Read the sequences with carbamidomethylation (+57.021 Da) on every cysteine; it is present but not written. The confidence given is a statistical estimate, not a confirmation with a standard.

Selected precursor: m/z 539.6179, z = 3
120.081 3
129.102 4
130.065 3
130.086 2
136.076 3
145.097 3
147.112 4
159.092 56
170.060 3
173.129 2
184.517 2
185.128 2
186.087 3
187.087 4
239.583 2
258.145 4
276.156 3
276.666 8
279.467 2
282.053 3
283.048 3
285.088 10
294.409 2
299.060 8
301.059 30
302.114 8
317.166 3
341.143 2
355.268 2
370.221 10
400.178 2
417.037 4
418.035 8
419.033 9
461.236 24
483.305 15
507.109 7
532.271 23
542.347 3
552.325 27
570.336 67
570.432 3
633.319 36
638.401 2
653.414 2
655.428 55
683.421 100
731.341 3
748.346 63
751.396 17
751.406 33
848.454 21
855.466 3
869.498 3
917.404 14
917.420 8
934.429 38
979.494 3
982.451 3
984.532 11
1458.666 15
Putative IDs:
- RVNLSIWDTAGQEK (0.99)
Modified residues: none | Formula: C70H113N21O23 | Theoretical neutral mass: 1615.8318 Da | Precursor error: +0.0 ppm | Bond coverage: 10 of 13 | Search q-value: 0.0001 | Neutral mass: 1615.832 Da | Order taken from the database: R1-N3, G11-Q12
Interpreted peaks:
- y1-H2O, 129.10
- y2-NH3^2, 130.07
- y1-NH3, 130.09
- y1, 147.11
- imm(W), 159.09
- internal-GQ, 186.09
- y2-H2O, 258.15
- y2, 276.16
- b5-H2O^2, 276.67
- internal-WD, 302.11
- y6^2, 317.17
- b3, 370.22
- y4, 461.24
- b4, 483.31
- y5, 532.27
- b5-H2O, 552.33
- b5, 570.34
- y6, 633.32
- a6, 655.43
- b6, 683.42
- y7, 748.35
- b7, 869.50
- y8-NH3, 917.40
- y8, 934.43
- b8, 984.53

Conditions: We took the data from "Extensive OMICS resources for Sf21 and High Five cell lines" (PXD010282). Organisms in this study: Spodoptera frugiperda and Trichoplusia ni. The sample: strain: High Five; material: cells; extract: tryptic peptides, high pH reversed-phase prefractionated; method: MaxQuant Andromeda peak list, HCD FTMS. The digestion used trypsin. Peaks come from MaxQuant's processed lists, in which most multiply charged fragments are given as 1+.